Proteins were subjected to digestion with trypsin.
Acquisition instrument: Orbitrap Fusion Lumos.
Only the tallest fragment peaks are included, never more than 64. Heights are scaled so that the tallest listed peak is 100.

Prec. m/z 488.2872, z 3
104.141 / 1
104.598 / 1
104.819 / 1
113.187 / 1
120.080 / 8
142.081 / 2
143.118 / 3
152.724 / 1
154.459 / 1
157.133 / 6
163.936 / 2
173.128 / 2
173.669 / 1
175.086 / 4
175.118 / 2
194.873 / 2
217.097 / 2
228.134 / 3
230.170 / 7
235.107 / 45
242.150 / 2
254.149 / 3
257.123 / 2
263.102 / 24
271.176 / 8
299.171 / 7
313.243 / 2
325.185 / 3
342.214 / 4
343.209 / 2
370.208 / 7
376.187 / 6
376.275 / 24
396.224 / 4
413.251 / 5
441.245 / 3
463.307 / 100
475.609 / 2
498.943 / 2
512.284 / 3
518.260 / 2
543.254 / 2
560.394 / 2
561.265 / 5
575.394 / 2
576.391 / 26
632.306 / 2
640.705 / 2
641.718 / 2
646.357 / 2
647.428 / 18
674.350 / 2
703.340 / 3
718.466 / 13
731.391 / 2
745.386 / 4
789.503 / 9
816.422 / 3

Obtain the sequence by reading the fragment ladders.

Precursor m/z 488.2872 at 3+ works out to 1461.840 Da neutral mass.

y series from the C-terminal end, starting value H2O + H+ (19.018):
y1 376.275: +357.257 = K(+229.16)
y2 463.307: +87.032 = S
y3 576.391: +113.084 = L/I
y4 647.428: +71.037 = A
y5 718.466: +71.038 = A
y6 789.503: +71.037 = A
The last y ion falls 673.34 short of MH+, which corresponds to an unread stretch

Take a proton (1.007) as the start and read the b series from the N-terminus:
b2 263.102: +262.095 = possibly D + F, or M + M
b3 376.187: +113.085 = L/I
b 561.265: +185.078 = possibly A + N, or G + Q
b 674.350: +113.085 = L/I
b 745.386: +71.036 = A
b 816.422: +71.036 = A

That gives <gap 262.095>L<gap 185.078>LAAALSK[TMT6plex]; these steps do not settle the rest. Leu and Ile weigh the same, so both are written L.

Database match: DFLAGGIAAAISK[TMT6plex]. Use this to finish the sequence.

262.095 Da is DF, whose residues add up to 262.095.
185.078 Da is AGG, whose residues add up to 185.080.
The peptide's calculated mass is 1461.839 Da.

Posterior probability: 99%
Peak identities: immonium F (120.080) | int. GGI (228.134) | cleaved tag (230.170) | a2 (235.107) | int. LAG (242.150) | b2 (263.102) | int. LAGG (299.171) | b3 (376.187) | y1 (376.275) | y2 (463.307) | b6-H2O (543.254) | b6 (561.265) | y3 (576.391) | a7 (646.357) | y4 (647.428) | b7 (674.350) | y5 (718.466) | b8 (745.386) | y6 (789.503) | b9 (816.422)